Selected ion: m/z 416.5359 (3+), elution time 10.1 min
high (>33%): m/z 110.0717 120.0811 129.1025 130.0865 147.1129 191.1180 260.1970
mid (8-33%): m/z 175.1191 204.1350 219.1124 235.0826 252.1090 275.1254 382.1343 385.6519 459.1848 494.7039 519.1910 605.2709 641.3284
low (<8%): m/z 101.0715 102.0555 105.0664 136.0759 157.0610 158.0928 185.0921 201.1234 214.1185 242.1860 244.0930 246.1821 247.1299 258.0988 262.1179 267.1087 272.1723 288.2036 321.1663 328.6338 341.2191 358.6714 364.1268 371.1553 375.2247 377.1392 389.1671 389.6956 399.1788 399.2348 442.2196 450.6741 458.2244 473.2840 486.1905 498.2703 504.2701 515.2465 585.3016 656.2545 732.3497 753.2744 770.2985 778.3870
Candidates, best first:
#1 AFNHHHEDLK (prob. 0.99)
Molecular formula: C55H78N18O16; Theoretical neutral mass: 1246.5843 Da; Mass error: +1.2 ppm; Explained intensity: 74%; Bonds covered: 8 of 9; Protein match: Cullin-associated NEDD8-dissociated protein 1 (cand-1, G5ED41); Protein positions: 896-905; Species: Caenorhabditis elegans; Precursor neutral mass: 1246.586 Da; Order taken from the database: A1-F2
Fragment ions: 147.1129 = y1+ | 260.1970 = y2+ | 375.2247 = y3+ | 504.2701 = y4+ | 641.3284 = y5+ | 321.1663 = y5++ | 778.3870 = y6+ | 389.6956 = y6++ | 458.2244 = y7++ | 515.2465 = y8++ | 219.1124 = b2+ | 494.7039 = b8++ | 129.1025 = y1-H2O+ | 130.0865 = y1-NH3+ | 242.1860 = y2-H2O+ | 486.1905 = b8-NH3++ | 191.1180 = a2+ | 247.1299 = internal HH-CO | 252.1090 = internal NH | 262.1179 = internal FN | 267.1087 = internal HE | 275.1254 = internal HH | 364.1268 = internal HED-H2O | 382.1343 = internal HED | 389.1671 = internal NHH | 399.1788 = internal FNH | 519.1910 = internal HHED | 102.0555 = imm. E | 110.0717 = imm. H | 120.0811 = imm. F

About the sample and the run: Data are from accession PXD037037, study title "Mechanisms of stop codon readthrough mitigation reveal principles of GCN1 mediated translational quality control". The study covers Caenorhabditis elegans and Homo sapiens. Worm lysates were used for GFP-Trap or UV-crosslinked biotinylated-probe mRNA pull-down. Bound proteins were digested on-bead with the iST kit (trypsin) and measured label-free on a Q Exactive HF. Protease: trypsin. Tandem mass spectra were obtained on Q Exactive HF by means of HCD fragmentation.